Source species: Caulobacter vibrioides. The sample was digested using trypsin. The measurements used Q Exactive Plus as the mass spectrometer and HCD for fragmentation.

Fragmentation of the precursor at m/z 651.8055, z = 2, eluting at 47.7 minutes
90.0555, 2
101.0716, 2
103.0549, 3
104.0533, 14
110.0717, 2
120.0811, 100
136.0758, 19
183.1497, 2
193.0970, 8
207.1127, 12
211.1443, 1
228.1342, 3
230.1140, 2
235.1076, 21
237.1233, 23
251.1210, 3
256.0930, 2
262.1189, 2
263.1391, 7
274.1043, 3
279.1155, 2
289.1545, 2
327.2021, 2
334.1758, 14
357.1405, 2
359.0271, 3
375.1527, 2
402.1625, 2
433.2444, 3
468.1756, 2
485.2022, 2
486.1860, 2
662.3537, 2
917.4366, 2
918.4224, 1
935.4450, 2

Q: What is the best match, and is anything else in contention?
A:
#1 AYVVQTGDTMFA	very high

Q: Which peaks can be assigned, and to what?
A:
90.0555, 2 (y1+)
101.0716, 2 (imm. Q)
103.0549, 3 (?)
104.0533, 14 (imm. M)
110.0717, 2 (?)
120.0811, 100 (imm. F)
136.0758, 19 (imm. Y)
183.1497, 2 (?)
193.0970, 8 (?)
207.1127, 12 (a2+)
211.1443, 1 (?)
228.1342, 3 (internal-VQ)
230.1140, 2 (internal-QT)
235.1076, 21 (b2+)
237.1233, 23 (y2+)
251.1210, 3 (internal-MF-CO)
256.0930, 2 (internal-TGD-H2O)
262.1189, 2 (?)
263.1391, 7 (internal-YV)
274.1043, 3 (internal-TGD)
279.1155, 2 (internal-MF)
289.1545, 2 (?)
327.2021, 2 (internal-VVQ)
334.1758, 14 (b3+)
357.1405, 2 (?)
359.0271, 3 (?)
375.1527, 2 (internal-TGDT)
402.1625, 2 (internal-QTGD)
433.2444, 3 (b4+)
468.1756, 2 (?)
485.2022, 2 (?)
486.1860, 2 (?)
662.3537, 2 (b6+)
917.4366, 2 (b9-H2O+)
918.4224, 1 (b9-NH3+)
935.4450, 2 (b9+)

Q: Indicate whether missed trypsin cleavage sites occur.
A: Missed sites: 0.

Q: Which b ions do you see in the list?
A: b2, b3, b4, b6 and b9.

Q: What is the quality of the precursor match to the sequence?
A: The calculated m/z is 651.8054, so the error is +0.2 ppm.